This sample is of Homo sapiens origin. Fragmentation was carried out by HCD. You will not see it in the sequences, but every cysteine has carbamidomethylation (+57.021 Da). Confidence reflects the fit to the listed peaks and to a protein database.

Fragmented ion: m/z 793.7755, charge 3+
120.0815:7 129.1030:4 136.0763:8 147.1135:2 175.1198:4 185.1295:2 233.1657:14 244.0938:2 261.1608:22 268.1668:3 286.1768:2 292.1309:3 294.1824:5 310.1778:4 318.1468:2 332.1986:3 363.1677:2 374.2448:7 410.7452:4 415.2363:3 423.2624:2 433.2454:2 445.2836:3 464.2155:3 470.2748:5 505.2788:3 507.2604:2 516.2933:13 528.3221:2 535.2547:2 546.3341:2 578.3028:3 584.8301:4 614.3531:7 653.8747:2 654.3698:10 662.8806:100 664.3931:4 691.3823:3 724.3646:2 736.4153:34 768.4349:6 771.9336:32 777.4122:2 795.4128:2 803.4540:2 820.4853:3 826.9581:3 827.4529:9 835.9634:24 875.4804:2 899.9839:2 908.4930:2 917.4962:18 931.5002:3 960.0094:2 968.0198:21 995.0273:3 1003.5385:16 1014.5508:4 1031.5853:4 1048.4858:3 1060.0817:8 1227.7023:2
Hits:
* LFIATYQAFPPVPNPPRPPTR (near certain, 99%)
Formula: C114H171N29O27
Share of listed intensity explained: 88%
Backbone bonds with an ion: 13 of 20
Species: Homo sapiens
Measured neutral mass: 2378.305 Da
Order not fixed by the main ion series: L1-F2, P11-V12, P13-N14, P15-R17, P18-T20
Assigned peaks:
immonium F 120.0815
immonium Y 136.0763
y1 175.1198
internal IA 185.1295
a2 233.1657
b2 261.1608
internal IAT-H2O 268.1668
internal IAT 286.1768
internal YQ 292.1309
internal PPV 294.1824
internal FIA 332.1986
internal YQA 363.1677
b3 374.2448
y7^2+ 410.7452
internal FIAT 433.2454
b4 445.2836
internal ATYQ 464.2155
y4 470.2748
internal PPVPN 505.2788
y9^2+ 516.2933
b5-H2O 528.3221
b5 546.3341
y11^2+ 614.3531
y12-H2O^2+ 653.8747
y12-NH3^2+ 654.3698
y12^2+ 662.8806
b6-H2O 691.3823
y13^2+ 736.4153
y14^2+ 771.9336
y7-NH3 803.4540
y7 820.4853
y15-H2O^2+ 826.9581
y15-NH3^2+ 827.4529
y15^2+ 835.9634
b8 908.4930
y16^2+ 917.4962
y17^2+ 968.0198
y18^2+ 1003.5385
y9-NH3 1014.5508
y9 1031.5853
y19^2+ 1060.0817
y11 1227.7023